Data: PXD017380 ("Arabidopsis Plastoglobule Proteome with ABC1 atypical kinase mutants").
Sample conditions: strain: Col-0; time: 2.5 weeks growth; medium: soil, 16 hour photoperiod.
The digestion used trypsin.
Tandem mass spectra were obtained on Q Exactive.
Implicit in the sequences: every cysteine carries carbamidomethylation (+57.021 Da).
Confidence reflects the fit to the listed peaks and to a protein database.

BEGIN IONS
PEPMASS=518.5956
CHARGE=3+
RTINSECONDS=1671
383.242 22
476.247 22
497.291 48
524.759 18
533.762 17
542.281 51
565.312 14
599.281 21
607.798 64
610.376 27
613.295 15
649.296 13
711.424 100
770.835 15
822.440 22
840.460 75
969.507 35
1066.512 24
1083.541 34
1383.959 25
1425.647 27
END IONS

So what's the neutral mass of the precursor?
The calculation (m/z − 1.00728) × 3 returns 1552.765 Da.

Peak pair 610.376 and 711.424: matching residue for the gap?
The two peaks differ by 101.048; this matches threonine (T), residue mass 101.048.

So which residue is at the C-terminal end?
K, lysine.

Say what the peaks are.
711.424 y6, 840.460 y7, 607.798 y10 2+, 542.281 y9 2+, 497.291 y4, 969.507 y8, 1083.541 y9, 610.376 y5, 1066.512 y9-NH3, 476.247 y8-H2O 2+, 383.242 y3, 822.440 y7-H2O, 599.281 y10-NH3 2+, 533.762 y9-NH3 2+

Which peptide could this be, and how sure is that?
EPLMNEETINHVK [very strong]

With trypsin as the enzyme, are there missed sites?
There are none.

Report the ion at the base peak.
m/z 711.424 = y6; the last 6 residues (TINHVK), charge 1+.

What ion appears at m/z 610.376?
mz=610.376; ion=y5; description=the last 5 residues (INHVK), charge 1+